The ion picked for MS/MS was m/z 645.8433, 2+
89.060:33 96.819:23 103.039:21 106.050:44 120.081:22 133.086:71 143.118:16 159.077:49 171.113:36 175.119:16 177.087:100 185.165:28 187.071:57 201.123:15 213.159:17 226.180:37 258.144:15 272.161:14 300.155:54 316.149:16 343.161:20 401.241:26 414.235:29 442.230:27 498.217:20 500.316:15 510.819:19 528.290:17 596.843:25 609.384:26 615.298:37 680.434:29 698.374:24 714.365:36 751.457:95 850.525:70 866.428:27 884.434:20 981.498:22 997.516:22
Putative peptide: DAISEVVSTLVAS
Chance of being right: 99%
Molecular formula: C55H95N13O22
Calculated monoisotopic mass: 1289.6715 Da
Precursor error: +0.5 ppm
Explained intensity: 40%
Neutral mass: 1289.672 Da
Termini: one end was not made by the enzyme
Peak identities:
89.060 33 unknown
96.819 23 unknown
103.039 21 unknown
106.050 44 y1
120.081 22 unknown
133.086 71 unknown
143.118 16 unknown
159.077 49 a2
171.113 36 unknown
175.119 16 unknown
177.087 100 y2
185.165 28 unknown
187.071 57 b2
201.123 15 unknown
213.159 17 unknown
226.180 37 unknown
258.144 15 y3-H2O
272.161 14 a3
300.155 54 b3
316.149 16 internal SEV
343.161 20 unknown
401.241 26 internal VSTL
414.235 29 unknown
442.230 27 unknown
498.217 20 b5-H2O
500.316 15 unknown
510.819 19 unknown
528.290 17 unknown
596.843 25 unknown
609.384 26 unknown
615.298 37 b6
680.434 29 unknown
698.374 24 unknown
714.365 36 b7
751.457 95 unknown
850.525 70 unknown
866.428 27 unknown
884.434 20 b9-H2O
981.498 22 unknown
997.516 22 b10-H2O

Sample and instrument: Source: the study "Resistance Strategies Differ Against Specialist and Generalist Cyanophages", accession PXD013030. Cleavage enzyme: trypsin. Fragment spectra were generated by HCD and measured on Q Exactive.